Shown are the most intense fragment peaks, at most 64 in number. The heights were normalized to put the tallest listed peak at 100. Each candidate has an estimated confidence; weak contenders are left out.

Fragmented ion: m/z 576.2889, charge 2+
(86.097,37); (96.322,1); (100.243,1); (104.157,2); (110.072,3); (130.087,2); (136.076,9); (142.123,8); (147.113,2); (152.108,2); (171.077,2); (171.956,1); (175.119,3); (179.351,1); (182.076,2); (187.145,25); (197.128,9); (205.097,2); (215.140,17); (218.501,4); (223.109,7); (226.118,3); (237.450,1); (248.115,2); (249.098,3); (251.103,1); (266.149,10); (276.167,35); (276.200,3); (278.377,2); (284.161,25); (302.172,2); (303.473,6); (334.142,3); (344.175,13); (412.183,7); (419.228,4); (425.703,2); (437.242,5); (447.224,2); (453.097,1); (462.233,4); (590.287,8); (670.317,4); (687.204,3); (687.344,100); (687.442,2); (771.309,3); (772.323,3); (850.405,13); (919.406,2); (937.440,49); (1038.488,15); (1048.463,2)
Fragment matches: 86.10 = imm L/I, 136.08 = imm Y, 175.12 = y1, 187.15 = a2, 197.13 = b2-18, 215.14 = b2, 223.11 = internal SY-28, 226.12 = internal PQ, 251.10 = internal SY, 276.17 = y2, 284.16 = b3-18, 302.17 = b3, 344.18 = y6^2, 412.18 = internal PQAD, 425.70 = y7^2, 447.22 = b4-18, 462.23 = y4, 590.29 = y5, 670.32 = y6-17, 687.34 = y6, 850.41 = y7, 937.44 = y8, 1038.49 = y9
Peptide call: ITSYPQADTR
Match confidence: firm, 99%
Could also be: -
PTMs: none
Formula: C49H78N14O18
Theoretical neutral mass: 1150.5619 Da
Organism: Drosophila melanogaster
Observed mass: 1150.563 Da
Residues the ladder does not order: A7-D8

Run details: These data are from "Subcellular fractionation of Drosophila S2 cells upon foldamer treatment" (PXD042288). Sample origin: Drosophila melanogaster. The study examines how synthetic foldamers that mimic double-stranded DNA affect the chromatin-bound proteome, with a focus on interference with the origin recognition complex. Drosophila cells were grown with 10 µM foldamer or without foldamer for 48 h, then separated into subcellular fractions for proteomic comparison. Sample details: material: cultured cells; medium: Schneider's Drosophila medium; time: 48 h. The proteins underwent trypsin digestion. MS instrument: Q Exactive HF | fragmentation: HCD.